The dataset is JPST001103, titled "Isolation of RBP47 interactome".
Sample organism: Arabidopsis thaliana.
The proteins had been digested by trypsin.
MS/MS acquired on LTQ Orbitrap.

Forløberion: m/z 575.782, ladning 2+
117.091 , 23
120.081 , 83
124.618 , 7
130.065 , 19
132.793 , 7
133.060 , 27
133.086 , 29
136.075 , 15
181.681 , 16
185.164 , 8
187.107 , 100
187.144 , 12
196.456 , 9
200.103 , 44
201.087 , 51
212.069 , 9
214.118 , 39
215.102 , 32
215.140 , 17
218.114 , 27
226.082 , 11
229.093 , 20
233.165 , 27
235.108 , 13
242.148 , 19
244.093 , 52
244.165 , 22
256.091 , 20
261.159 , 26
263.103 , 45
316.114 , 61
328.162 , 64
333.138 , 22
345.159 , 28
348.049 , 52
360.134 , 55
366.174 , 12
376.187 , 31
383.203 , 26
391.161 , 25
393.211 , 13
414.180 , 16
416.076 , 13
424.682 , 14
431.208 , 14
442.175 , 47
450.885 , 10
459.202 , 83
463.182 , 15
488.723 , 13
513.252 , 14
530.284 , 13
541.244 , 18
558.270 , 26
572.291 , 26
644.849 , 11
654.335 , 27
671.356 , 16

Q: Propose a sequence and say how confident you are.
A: VNNMVLFDQA
How sure: 0.99

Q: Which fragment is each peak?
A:
y2: 218.114
y3: 333.138
b2: 214.118
b3: 328.162
b4: 459.202
b5: 558.270
b6: 671.356
y2-H2O: 200.103
y2-NH3: 201.087
y3-NH3: 316.114
y4-NH3: 463.182
b4-NH3: 442.175
b5-NH3: 541.244
b6-NH3: 654.335
a4: 431.208
NMV internal: 345.159
NNM internal: 360.134
LFD internal: 376.187
FDQ internal: 391.161
F immonium: 120.081

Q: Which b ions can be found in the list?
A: b2, b3, b4, b5 and b6.

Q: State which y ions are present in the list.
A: y2 and y3.

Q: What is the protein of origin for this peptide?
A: Small ribosomal subunit protein eS25z (RPS25A, Q9SIW5), residues 37 to 46; it is shared, with other genes numbering 5.